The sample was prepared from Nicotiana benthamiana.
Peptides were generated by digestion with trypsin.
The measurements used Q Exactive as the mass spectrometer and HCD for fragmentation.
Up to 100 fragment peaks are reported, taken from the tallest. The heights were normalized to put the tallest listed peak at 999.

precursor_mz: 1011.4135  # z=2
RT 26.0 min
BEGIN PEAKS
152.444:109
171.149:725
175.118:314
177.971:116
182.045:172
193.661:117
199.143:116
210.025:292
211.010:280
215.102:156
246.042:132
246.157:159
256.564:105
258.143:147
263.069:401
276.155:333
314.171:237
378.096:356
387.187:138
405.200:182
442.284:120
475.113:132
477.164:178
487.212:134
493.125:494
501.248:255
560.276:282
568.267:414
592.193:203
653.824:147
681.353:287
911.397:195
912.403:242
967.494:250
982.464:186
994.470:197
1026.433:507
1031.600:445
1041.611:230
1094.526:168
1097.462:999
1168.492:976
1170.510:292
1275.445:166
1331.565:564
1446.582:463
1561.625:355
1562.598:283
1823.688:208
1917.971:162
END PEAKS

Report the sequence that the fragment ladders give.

A precursor at m/z 1011.4135 with charge 2+ means a neutral mass of 2020.812 Da.

The y ladder begins at 19.018 (water plus a proton) and is read from the C-terminus:
y2 276.155: +257.137 = possibly E + K, or R + T (order not shown)
y3 405.200: +129.045 = E
y4 568.267: +163.067 = Y
y5 681.353: +113.086 = L/I
y7 911.397: +230.044 = a mass that would fit D + D
y8 1026.433: +115.036 = D
y9 1097.462: +71.029 = A
y10 1168.492: +71.030 = A
y11 1331.565: +163.073 = Y
y12 1446.582: +115.017 = D
y13 1561.625: +115.043 = D
y15 1823.688: +262.063 = possibly D + M(+15.99), or M + M (order not shown)
How far from the last y ion to MH+? 198.13 = a mass that would fit V + V

b series, reading in from the N-terminus, initial value a proton (1.007):
b2 199.143: +198.136 = a mass that would fit V + V
b3 314.171: +115.028 = D

b 314.171 plus y 1561.625 differs from the neutral mass plus two protons by 147.03 = M(+15.99)

Result: [198.136 Da]DM[Oxidation]DDYAAD[230.044 Da]LYE[257.137 Da], incomplete where a mass is shown. L = Leu or Ile.

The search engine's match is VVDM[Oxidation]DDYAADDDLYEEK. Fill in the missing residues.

198.136 Da is VV, whose residues add up to 198.137.
230.044 Da is DD, whose residues add up to 230.054.
257.137 Da is EK, whose residues add up to 257.138.
Peptide mass: 2020.810 Da (calculated).

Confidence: 0.99
Ion assignments: {"a2": 171.149, "b2": 199.143, "internal VD": 215.102, "y2-18": 258.143, "internal DM[Oxidation]": 263.069, "y2": 276.155, "b3": 314.171, "internal DM[Oxidation]D": 378.096, "y3-18": 387.187, "y3": 405.200, "internal VDM[Oxidation]D": 477.164, "internal DM[Oxidation]DD": 493.125, "y4": 568.267, "y5": 681.353, "y7": 911.397, "y8": 1026.433, "y9": 1097.462, "y10": 1168.492, "y11": 1331.565, "y12": 1446.582, "y13": 1561.625, "y15": 1823.688}